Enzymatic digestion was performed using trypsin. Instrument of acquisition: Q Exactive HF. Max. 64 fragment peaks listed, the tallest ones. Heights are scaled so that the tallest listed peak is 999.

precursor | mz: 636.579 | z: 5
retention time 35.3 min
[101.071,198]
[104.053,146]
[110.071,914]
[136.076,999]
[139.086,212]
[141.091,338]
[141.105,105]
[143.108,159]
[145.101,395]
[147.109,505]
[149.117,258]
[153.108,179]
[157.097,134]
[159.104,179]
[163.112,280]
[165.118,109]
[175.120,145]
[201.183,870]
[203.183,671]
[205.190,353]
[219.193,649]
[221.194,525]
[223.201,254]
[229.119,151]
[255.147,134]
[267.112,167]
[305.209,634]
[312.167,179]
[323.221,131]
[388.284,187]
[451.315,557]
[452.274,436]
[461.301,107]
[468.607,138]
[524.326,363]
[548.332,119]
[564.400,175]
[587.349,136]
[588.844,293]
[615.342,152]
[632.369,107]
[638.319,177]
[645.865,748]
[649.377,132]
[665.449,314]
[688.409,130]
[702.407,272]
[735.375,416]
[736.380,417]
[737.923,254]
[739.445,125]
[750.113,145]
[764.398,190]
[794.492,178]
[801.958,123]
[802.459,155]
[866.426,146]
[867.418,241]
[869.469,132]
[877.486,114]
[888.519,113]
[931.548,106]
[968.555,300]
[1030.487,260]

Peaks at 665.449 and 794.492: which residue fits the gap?
Gap: 129.043 | Match: glutamate (E) | Residue mass: 129.043

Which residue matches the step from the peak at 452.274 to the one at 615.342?
With a residue mass of 163.063, tyrosine (Y) matches the gap of 163.068.

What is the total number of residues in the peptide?
It contains 16 residues.

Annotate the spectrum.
[(101.071, "imm(Q)"), (110.071, "imm(H)"), (136.076, "imm(Y)"), (305.209, "tag ion"), (451.315, "y(1)"), (452.274, "b(1)"), (524.326, "b(3)(2+)"), (564.400, "y(2)"), (587.349, "a(2)"), (588.844, "b(4)(2+)"), (615.342, "b(2)"), (645.865, "b(5)(2+)"), (665.449, "y(3)"), (702.407, "b(6)(2+)"), (737.923, "b(7)(2+)"), (739.445, "y(7)(2+)"), (750.113, "b(11)(3+)"), (794.492, "y(4)"), (801.958, "b(8)(2+)"), (802.459, "b(8)(2+) iso1"), (888.519, "y(10)(2+)"), (931.548, "y(5)")]

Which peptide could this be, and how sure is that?
(+304.21)-FYK(+304.21)ENLAQVNK(+304.21)HETLK(+304.21) (prob. 99%)

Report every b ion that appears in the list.
b1, b2, b3, b4, b5, b6, b7, b8 and b11.